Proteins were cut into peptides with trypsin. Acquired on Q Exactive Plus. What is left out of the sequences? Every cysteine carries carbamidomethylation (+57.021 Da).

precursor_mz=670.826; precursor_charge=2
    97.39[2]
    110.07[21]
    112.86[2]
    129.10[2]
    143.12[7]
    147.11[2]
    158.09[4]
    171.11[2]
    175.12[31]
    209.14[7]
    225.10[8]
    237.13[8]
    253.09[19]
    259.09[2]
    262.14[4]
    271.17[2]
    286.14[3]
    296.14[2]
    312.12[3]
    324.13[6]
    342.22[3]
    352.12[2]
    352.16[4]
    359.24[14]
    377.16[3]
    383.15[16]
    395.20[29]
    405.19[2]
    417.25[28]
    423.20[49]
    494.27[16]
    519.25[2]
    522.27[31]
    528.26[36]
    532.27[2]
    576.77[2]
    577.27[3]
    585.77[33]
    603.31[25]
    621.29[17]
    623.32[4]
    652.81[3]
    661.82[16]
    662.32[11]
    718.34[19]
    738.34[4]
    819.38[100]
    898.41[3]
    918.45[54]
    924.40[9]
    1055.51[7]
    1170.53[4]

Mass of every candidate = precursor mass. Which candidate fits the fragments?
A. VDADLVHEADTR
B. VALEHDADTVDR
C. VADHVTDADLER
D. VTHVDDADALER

Best fit: C
Count the b and y ions that match: 5 for A, 5 for B, 21 for C and 7 for D.

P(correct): 99%
Peak annotations:
110.07: imm. H
143.12: a2
158.09: y1-17
171.11: b2
175.12: y1
209.14: int. HV-28
225.10: int. DH-28
237.13: int. HV
253.09: int. DH
286.14: b3
324.13: int. ADH
352.16: int. DHV
395.20: a4
405.19: b8^2
417.25: y3
423.20: b4
494.27: a5
519.25: b10^2
522.27: b5
528.26: y9^2
532.27: y4
576.77: y10-18^2
577.27: y10-17^2
585.77: y10^2
603.31: y5
621.29: y11^2
623.32: b6
661.82: p-18^2
662.32: p-17^2
718.34: y6
738.34: b7
819.38: y7
918.45: y8
924.40: b9
1055.51: y9
1170.53: y10